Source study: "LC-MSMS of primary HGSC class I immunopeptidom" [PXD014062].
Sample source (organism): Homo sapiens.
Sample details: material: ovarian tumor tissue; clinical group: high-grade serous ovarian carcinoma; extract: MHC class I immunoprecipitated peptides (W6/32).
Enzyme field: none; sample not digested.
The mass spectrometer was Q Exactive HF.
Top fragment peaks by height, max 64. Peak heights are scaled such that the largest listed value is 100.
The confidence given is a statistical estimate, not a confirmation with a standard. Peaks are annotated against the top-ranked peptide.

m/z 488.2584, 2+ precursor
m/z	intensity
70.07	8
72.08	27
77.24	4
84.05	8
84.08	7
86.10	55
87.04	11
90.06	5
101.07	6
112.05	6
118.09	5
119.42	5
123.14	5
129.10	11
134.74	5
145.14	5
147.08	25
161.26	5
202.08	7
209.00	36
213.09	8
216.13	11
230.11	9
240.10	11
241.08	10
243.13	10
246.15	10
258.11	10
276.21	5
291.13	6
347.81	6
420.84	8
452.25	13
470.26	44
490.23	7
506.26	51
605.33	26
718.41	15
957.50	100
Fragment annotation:
y1 90.06
y3 291.13
y5 506.26
y6 605.33
y7 718.41
b2 258.11
b2-H2O 240.10
b2-NH3 241.08
b4-H2O 452.25
a1 101.07
a2 230.11
internal NS 202.08
internal SK 216.13
internal EL 243.13
immonium V 72.08
immonium E-H2O 84.05
immonium K-NH3 84.08
immonium L/I 86.10
Plausible peptides:
1. QELVSKNSA: very high, 99%
Modifications: none
Formula: C40H70N12O16
Calculated mass: 974.5033 Da
Precursor mass error: -1.1 ppm
Matched intensity: 48%
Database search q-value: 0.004
Protein match: Nesprin-2 (SYNE2, Q8WXH0)
Protein positions: 3334-3342
Species: Homo sapiens
Neutral mass: 974.502 Da
Stretches of unproven order: Q1-E2, S5-K6, N7-S8